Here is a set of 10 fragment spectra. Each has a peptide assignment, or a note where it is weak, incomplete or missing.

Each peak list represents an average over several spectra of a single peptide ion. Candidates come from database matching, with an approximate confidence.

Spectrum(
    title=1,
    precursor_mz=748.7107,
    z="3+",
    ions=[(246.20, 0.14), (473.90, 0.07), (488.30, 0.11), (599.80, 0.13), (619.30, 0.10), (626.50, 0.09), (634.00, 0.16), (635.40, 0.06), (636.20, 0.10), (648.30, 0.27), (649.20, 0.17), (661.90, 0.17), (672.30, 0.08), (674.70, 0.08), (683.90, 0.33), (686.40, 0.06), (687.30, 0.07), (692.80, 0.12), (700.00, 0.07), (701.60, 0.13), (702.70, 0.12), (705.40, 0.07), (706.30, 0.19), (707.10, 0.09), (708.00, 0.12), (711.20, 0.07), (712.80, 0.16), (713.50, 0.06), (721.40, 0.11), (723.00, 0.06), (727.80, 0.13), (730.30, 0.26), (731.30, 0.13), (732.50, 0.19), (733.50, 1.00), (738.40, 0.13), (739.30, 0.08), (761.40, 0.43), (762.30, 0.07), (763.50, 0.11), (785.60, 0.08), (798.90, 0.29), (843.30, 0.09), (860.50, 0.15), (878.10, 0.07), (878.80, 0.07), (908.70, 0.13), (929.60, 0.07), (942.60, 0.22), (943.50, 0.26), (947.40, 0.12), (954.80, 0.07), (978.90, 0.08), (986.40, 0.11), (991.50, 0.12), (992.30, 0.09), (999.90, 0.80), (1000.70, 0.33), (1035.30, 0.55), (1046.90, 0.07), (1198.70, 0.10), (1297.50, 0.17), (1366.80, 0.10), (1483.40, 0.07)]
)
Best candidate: LDDPDTSVVNAAVSVIC(cam)ELAR (prob. 0.90)
Cleavages seen: 10 of 20
Source protein: AP-3 complex subunit delta (apl5, Q9UTL8)
Ions assigned:
246.20 → y2+ +AR
488.30 → y4+ +EL
648.30 → y5+ +C(cam)
761.40 → y6+ +I
860.50 → y7+ +V
947.40 → y8+ +S
701.60 → y13++
843.30 → b8+
1198.70 → b12+
599.80 → b12++
1297.50 → b13+ +V
692.80 → b14++ +S
798.90 → b16++ +VI
878.80 → b17++ +C(cam)
943.50 → b18++ +E
999.90 → b19++ +L
1035.30 → b20++ +A
929.60 → y8-H2O+
785.60 → y15-H2O++
683.90 → b14-H2O++
733.50 → b15-H2O++
762.30 → y6+ M+1

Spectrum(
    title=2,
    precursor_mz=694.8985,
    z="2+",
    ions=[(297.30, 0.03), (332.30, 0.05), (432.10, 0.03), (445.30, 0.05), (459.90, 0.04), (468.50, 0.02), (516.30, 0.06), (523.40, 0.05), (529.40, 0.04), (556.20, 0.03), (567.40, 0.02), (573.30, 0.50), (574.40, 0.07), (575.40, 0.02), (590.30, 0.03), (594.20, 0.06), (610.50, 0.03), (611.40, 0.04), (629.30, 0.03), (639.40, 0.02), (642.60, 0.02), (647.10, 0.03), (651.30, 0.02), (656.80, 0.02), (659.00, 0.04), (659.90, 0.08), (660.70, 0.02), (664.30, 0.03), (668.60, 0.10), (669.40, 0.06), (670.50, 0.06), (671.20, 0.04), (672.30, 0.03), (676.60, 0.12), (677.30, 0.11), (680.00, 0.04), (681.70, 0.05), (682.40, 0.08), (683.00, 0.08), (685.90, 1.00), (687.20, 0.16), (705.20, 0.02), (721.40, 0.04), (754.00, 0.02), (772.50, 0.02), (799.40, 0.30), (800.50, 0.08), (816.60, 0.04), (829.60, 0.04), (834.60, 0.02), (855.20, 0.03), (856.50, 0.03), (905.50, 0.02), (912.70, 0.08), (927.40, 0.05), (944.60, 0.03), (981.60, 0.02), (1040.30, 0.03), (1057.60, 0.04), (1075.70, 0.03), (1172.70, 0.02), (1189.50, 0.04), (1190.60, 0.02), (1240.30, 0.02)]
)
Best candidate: QANYILLGAINAK (prob. 0.99)
Cleavages seen: 7 of 12
Source protein: SAGA complex/NuA4 acetyltransferase complex subunit Tra1 (tra1, Q9HFE8)
Ions assigned:
332.30 → y3+ +NAK
445.30 → y4+ +I
516.30 → y5+ +A
573.30 → y6+ +G
799.40 → y8+ +LL
912.70 → y9+ +I
1075.70 → y10+ +Y
590.30 → b5+
816.60 → b7+ +LL
944.60 → b9+ +GA
1057.60 → b10+ +I
1172.70 → y11-NH3+
856.50 → b8-NH3+
927.40 → b9-NH3+
685.90 → prec-H2O++
574.40 → y6+ M+1
800.50 → y8+ M+1

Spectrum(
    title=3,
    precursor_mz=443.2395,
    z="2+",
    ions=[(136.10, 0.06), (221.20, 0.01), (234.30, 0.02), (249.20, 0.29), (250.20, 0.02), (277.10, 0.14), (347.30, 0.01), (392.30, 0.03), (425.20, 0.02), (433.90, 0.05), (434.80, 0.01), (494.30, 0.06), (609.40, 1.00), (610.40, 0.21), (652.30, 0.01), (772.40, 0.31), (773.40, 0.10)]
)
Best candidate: IYDFLSK (prob. 0.99)
Cleavages seen: 5 of 6
Source protein: eIF-2-alpha kinase activator gcn1 (gcn1, Q10105)
Ions assigned:
234.30 → y2+ +SK
347.30 → y3+ +L
494.30 → y4+ +F
609.40 → y5+ +D
772.40 → y6+ +Y
277.10 → b2+ +IY
392.30 → b3+ +D
652.30 → b5+ +FL
249.20 → a2+
136.10 → imm. Y
610.40 → y5+ M+1
773.40 → y6+ M+1

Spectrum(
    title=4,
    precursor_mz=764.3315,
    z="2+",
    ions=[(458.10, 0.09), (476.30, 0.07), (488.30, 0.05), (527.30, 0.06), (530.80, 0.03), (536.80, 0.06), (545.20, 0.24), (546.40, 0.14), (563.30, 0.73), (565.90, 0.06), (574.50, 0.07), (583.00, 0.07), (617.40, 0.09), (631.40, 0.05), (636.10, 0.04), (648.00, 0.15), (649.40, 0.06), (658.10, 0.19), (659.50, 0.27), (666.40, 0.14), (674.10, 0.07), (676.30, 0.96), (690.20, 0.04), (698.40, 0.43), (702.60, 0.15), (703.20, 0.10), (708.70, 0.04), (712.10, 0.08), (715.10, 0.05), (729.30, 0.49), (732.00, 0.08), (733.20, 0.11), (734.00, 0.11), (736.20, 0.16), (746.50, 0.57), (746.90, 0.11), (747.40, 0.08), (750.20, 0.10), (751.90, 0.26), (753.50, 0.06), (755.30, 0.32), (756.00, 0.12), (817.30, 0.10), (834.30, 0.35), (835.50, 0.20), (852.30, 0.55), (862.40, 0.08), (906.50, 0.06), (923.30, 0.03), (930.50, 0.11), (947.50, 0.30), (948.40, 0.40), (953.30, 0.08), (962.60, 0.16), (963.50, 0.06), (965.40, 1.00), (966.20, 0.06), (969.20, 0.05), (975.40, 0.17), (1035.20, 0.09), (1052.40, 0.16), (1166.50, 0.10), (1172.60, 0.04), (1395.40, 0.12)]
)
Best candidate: NSYGDESVISNQTN (prob. 0.99)
Cleavages seen: 5 of 13
Source protein: PAN2-PAN3 deadenylation complex catalytic subunit pan2 (pan2, Q09798)
Ions assigned:
476.30 → y4+
563.30 → y5+ +S
676.30 → y6+ +I
862.40 → y8+ +SV
852.30 → b8+
965.40 → b9+ +I
1052.40 → b10+ +S
1166.50 → b11+ +N
458.10 → y4-H2O+
545.20 → y5-H2O+
736.20 → b7-NH3+
834.30 → b8-H2O+
948.40 → b9-NH3+
755.30 → prec-H2O++

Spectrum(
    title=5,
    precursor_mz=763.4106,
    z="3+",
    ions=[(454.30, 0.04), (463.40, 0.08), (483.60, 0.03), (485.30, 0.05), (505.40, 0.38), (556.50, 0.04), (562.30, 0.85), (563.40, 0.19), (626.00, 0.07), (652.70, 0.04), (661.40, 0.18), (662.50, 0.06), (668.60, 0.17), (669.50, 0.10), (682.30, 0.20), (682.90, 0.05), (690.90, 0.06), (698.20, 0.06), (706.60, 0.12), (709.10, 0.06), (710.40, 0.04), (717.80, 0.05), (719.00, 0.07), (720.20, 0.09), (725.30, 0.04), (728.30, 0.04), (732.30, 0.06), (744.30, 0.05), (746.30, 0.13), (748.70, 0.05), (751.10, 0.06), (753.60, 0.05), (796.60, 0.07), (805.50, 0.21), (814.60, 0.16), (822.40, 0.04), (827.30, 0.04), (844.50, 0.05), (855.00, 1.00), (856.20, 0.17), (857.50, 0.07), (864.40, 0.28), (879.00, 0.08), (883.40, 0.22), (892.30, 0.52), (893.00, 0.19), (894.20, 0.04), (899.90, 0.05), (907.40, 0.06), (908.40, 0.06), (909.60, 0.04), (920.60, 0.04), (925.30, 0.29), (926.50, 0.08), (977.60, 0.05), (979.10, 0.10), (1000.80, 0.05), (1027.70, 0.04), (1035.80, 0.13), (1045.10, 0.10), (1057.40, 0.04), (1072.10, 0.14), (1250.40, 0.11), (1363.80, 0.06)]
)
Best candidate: SILSIEDLIHEIYTVGPNFK (prob. 0.90)
Cleavages seen: 5 of 19
Source protein: Large ribosomal subunit protein uL30C (rpl701, O60143)
Ions assigned:
505.40 → y4+
562.30 → y5+ +G
661.40 → y6+ +V
925.30 → y8+ +YT
626.00 → b11++
1363.80 → b12+ +I
682.30 → b12++
864.40 → b15++ +YTV
892.30 → b16++ +G
907.40 → y8-H2O+
979.10 → y17-H2O++
1035.80 → y18-H2O++
805.50 → b14-H2O++
855.00 → b15-H2O++
883.40 → b16-H2O++
814.60 → b14++ or y14-H2O++
563.40 → y5+ M+1
662.50 → y6+ M+1

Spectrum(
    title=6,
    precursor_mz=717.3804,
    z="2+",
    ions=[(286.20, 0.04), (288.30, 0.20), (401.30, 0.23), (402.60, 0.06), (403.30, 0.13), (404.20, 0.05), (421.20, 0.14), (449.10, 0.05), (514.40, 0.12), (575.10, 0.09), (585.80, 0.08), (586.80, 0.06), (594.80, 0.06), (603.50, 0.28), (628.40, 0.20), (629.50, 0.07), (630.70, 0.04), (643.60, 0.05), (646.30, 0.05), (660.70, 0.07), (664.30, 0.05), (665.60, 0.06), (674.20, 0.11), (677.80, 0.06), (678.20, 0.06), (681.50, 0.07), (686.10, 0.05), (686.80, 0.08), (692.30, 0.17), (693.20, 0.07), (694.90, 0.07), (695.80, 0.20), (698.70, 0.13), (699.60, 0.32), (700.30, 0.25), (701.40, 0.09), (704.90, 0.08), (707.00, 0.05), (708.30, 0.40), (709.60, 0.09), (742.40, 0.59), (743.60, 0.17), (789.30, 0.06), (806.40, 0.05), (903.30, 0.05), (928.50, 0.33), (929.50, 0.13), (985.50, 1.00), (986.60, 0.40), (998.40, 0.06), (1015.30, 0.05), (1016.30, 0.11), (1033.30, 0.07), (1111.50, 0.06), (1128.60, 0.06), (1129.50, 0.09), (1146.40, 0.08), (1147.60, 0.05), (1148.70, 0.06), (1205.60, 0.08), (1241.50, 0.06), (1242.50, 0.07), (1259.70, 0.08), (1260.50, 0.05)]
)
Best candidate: LDGYGWNNLILR (prob. 0.99)
Cleavages seen: 10 of 11
Source protein: Eukaryotic translation initiation factor 3 subunit G (tif35, P78795)
Ions assigned:
288.30 → y2+ +LR
401.30 → y3+ +I
514.40 → y4+ +L
628.40 → y5+ +N
742.40 → y6+ +N
928.50 → y7+ +W
985.50 → y8+ +G
1148.70 → y9+ +Y
575.10 → y9++
1205.60 → y10+ +G
603.50 → y10++
286.20 → b3+ +LDG
449.10 → b4+ +Y
692.30 → b6+ +GW
806.40 → b7+ +N
1146.40 → b10+ +NLI
1259.70 → b11+ +L
674.20 → b6-H2O+
789.30 → b7-NH3+
903.30 → b8-NH3+
1128.60 → b10-H2O+
1129.50 → b10-NH3+
421.20 → a4+
664.30 → a6+
708.30 → prec-H2O++
629.50 → y5+ M+1
693.20 → b6+ M+1
743.60 → y6+ M+1
929.50 → y7+ M+1
986.60 → y8+ M+1
1147.60 → b10+ M+1
1260.50 → b11+ M+1

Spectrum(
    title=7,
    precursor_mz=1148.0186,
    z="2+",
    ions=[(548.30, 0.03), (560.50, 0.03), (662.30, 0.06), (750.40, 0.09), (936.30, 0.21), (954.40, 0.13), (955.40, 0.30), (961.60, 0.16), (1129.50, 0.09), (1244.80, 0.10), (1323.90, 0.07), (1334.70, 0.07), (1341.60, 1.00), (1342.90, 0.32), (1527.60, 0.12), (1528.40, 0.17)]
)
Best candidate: SDSEYADWPPSVQIDSEEIK (prob. 0.60)
Ions assigned:
961.60 → y8+
1244.80 → y11+ +PSV
1341.60 → y12+ +P
1527.60 → y13+ +W
954.40 → b8+
1334.70 → b12+
1129.50 → y10-H2O+
1323.90 → y12-H2O+
662.30 → y12-H2O++
750.40 → b7-H2O+
936.30 → b8-H2O+

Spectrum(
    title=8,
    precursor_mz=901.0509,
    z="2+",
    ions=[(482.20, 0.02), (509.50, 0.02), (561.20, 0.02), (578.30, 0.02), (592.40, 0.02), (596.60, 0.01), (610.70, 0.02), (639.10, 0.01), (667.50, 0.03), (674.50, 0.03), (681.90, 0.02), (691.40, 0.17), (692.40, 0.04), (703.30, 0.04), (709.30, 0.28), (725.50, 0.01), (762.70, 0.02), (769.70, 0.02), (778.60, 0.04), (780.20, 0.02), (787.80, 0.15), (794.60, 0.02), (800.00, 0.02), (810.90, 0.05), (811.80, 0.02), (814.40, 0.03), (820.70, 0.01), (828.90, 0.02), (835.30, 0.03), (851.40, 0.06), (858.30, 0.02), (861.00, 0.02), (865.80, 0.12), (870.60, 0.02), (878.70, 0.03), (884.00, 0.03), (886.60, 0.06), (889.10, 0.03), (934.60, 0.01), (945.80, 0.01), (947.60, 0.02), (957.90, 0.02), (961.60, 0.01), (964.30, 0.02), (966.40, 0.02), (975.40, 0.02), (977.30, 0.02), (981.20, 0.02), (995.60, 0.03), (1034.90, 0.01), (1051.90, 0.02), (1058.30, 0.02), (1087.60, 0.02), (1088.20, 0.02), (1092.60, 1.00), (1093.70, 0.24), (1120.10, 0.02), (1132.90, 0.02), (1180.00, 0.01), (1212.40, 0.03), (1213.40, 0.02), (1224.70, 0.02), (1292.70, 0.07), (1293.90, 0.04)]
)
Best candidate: NIPAITVPPPSILSILR (prob. 0.90)
Cleavages seen: 4 of 16
Source protein: Oxysterol-binding protein homolog C23H4.01c (osh3, O13944)
Ions assigned:
995.60 → y9+
1092.60 → y10+ +P
1292.70 → y12+ +TV
787.80 → y15++ +PAI
709.30 → b7+
691.40 → b7-H2O+
1093.70 → y10+ M+1

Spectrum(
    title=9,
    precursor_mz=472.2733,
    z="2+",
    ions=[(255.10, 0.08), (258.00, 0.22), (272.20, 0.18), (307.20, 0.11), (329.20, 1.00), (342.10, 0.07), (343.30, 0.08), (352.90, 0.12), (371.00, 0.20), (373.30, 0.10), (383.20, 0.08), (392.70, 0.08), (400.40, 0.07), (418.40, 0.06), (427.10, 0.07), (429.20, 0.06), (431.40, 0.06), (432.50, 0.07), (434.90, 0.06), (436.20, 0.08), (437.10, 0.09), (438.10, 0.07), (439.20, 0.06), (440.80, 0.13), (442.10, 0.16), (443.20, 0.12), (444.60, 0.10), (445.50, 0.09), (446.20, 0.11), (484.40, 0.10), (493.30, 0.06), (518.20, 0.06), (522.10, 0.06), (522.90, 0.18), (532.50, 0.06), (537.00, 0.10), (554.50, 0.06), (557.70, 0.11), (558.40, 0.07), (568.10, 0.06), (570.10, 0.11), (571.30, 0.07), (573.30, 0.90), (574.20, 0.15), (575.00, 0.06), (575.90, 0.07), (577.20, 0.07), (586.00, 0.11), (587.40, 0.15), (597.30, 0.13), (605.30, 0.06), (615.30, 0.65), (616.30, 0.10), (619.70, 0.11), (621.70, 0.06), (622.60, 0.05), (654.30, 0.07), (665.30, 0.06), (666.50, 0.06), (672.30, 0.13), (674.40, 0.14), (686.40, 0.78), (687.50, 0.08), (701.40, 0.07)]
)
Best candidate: SGIILMGPR (prob. 0.99)
Cleavages seen: 5 of 8
Source protein: Probable low-specificity L-threonine aldolase (gly1, O13940)
Ions assigned:
272.20 → y2+ +PR
329.20 → y3+ +G
573.30 → y5+ +LM
686.40 → y6+ +I
258.00 → b3+ +SGI
484.40 → b5+ +IL
615.30 → b6+ +M
672.30 → b7+ +G
255.10 → y2-NH3+
597.30 → b6-H2O+
654.30 → b7-H2O+
574.20 → y5+ M+1
616.30 → b6+ M+1
687.50 → y6+ M+1

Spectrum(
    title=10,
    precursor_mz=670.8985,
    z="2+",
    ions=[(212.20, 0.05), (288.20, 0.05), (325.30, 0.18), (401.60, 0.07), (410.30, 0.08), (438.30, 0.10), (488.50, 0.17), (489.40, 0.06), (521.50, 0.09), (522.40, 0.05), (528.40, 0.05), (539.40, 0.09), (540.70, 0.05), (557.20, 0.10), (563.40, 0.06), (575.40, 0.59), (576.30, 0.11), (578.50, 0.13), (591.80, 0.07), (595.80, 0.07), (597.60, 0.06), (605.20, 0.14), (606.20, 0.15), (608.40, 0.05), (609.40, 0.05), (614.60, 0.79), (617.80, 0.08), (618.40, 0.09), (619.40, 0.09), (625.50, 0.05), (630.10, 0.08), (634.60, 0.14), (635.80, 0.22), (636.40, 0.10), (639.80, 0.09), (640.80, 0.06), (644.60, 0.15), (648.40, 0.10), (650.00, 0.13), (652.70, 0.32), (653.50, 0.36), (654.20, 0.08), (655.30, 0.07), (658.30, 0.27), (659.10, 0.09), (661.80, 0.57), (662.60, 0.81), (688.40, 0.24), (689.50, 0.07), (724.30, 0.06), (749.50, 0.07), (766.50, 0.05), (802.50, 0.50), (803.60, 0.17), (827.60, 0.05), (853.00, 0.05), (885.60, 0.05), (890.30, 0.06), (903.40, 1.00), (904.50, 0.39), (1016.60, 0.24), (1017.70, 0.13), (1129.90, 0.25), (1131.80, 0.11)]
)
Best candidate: LPNLTNLSSLIR (prob. 0.99)
Cleavages seen: 8 of 11
Source protein: Spindle pole body protein ppc89 (ppc89, Q10218)
Ions assigned:
288.20 → y2+ +IR
488.50 → y4+ +SL
575.40 → y5+ +S
688.40 → y6+ +L
802.50 → y7+ +N
903.40 → y8+ +T
1016.60 → y9+ +L
614.60 → y11++ +PN
325.30 → b3+ +LPN
438.30 → b4+ +L
539.40 → b5+ +T
653.50 → b6+ +N
766.50 → b7+ +L
885.60 → y8-H2O+
521.50 → b5-H2O+
636.40 → b6-NH3+
749.50 → b7-NH3+
410.30 → a4+
661.80 → prec-H2O++
489.40 → y4+ M+1
576.30 → y5+ M+1
689.50 → y6+ M+1
803.60 → y7+ M+1
904.50 → y8+ M+1
1017.70 → y9+ M+1

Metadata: The sample under study is from Schizosaccharomyces pombe. Fragmentation: CID. MS2 resolution: low (0.5 m/z tolerance).